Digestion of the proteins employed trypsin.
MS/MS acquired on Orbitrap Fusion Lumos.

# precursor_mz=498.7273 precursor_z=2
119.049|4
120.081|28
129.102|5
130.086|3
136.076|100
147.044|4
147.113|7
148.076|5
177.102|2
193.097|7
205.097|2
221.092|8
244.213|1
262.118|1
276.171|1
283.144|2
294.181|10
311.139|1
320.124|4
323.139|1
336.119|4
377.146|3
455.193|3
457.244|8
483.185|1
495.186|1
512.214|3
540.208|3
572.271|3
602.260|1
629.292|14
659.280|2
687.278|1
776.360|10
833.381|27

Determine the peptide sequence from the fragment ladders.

For precursor m/z 498.7273 and charge 2+: neutral mass 995.440 Da.

y-ion ladder, read starting at the C-terminus, from H2O plus a proton (19.018):
y1 147.113: +128.095 = K
y2 294.181: +147.068 = F
y3 457.244: +163.063 = Y
y4 572.271: +115.027 = D
y5 629.292: +57.021 = G
y6 776.360: +147.068 = F
y7 833.381: +57.021 = G
MH+ exceeds the last y ion by 163.07, corresponding to Y

b ions read from the N-terminal end; the starting point is a proton (1.007):
b2 221.092: +220.085 = a gap consistent with G + Y
b ion 540.208: +319.116 = a stretch that the mass alone does not identify
From the last b ion to the whole peptide (MH+, less water): 438.23 = a stretch that the mass alone does not identify

Matched peptide: YGFGDYFK. Calculated mass: 995.439 Da.

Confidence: confident
Peak annotations:
  120.08 imm(F)
  129.10 y1-H2O
  130.09 y1-NH3
  136.08 imm(Y)
  147.11 y1
  177.10 GF-CO internal
  193.10 a2
  205.10 GF internal
  221.09 b2
  262.12 GFG internal
  276.17 y2-H2O
  283.14 YF-CO internal
  294.18 y2
  311.14 YF internal
  320.12 FGD internal
  336.12 GDY internal
  377.15 GFGD internal
  457.24 y3
  483.19 FGDY internal
  512.21 a5
  540.21 b5
  572.27 y4
  629.29 y5
  776.36 y6
  833.38 y7